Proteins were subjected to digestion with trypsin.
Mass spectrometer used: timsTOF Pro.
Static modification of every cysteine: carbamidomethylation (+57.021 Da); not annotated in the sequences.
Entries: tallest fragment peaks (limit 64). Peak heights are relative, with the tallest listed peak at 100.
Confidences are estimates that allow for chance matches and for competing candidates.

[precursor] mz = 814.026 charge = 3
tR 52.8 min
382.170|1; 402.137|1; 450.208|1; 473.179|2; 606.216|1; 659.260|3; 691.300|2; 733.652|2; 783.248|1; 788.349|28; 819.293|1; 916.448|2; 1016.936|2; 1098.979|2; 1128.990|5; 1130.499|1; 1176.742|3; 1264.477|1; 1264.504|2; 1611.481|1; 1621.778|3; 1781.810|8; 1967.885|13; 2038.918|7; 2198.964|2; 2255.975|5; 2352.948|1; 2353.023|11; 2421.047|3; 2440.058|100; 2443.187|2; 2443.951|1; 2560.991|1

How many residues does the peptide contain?
21 residues long.

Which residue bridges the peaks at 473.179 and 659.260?
The peaks are 186.081 apart, matching tryptophan (W) with residue mass 186.079.

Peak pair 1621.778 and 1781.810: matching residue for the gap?
A difference of 160.032 is observed; it matches cysteine (C) with carbamidomethylation, residue mass 160.031.

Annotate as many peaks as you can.
y6+	691.30
y7+ +P	788.35
y8+ +K	916.45
y14+	1621.78
y15+ +C	1781.81
y16+ +W	1967.89
y17+ +A	2038.92
y18+ +C	2198.96
y18+++	733.65
y19+ +G	2255.98
y20+ +P	2353.02
b4+	402.14
b5+ +A	473.18
b6+ +W	659.26
b7+ +C	819.29
b11+	1264.48
y8-NH3++	450.21
precursor+	2440.06

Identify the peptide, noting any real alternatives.
SPGCAWCTQTDFLKPGESNER (confidence 99%)